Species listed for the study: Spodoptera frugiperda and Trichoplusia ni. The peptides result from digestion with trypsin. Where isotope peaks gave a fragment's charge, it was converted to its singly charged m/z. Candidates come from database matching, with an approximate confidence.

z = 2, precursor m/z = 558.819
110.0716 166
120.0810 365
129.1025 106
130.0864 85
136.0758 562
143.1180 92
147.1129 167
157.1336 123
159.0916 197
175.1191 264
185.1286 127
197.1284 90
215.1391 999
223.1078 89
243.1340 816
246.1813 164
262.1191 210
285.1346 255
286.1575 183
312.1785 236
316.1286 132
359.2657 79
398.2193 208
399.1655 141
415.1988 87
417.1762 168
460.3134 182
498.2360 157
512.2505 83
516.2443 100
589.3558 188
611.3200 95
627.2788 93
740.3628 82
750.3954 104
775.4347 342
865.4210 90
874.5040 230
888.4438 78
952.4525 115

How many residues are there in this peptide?
9 amino acid residues.

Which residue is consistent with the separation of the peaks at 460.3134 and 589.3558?
The peaks are 129.0424 apart, matching glutamate (E) with residue mass 129.0426.

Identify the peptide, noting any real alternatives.
* LEVWETIVK 99%

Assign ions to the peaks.
129.1025 -> y1-H2O | 130.0864 -> y1-NH3 | 147.1129 -> y1 | 159.0916 -> immonium W | 215.1391 -> a2 | 243.1340 -> b2 | 246.1813 -> y2 | 286.1575 -> internal VW | 316.1286 -> internal WE | 359.2657 -> y3 | 399.1655 -> internal WET-H2O | 415.1988 -> internal EVW | 417.1762 -> internal WET | 460.3134 -> y4 | 516.2443 -> internal VWET | 589.3558 -> y5 | 740.3628 -> b6-H2O | 775.4347 -> y6 | 874.5040 -> y7

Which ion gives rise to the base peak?
Peak at m/z 215.1391, assigned a2: the first 2 residues (LE), charge 1+, minus CO.

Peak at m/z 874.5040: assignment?
m/z 874.5040 is y7: the last 7 residues (VWETIVK), charge 1+.

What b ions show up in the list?
b2.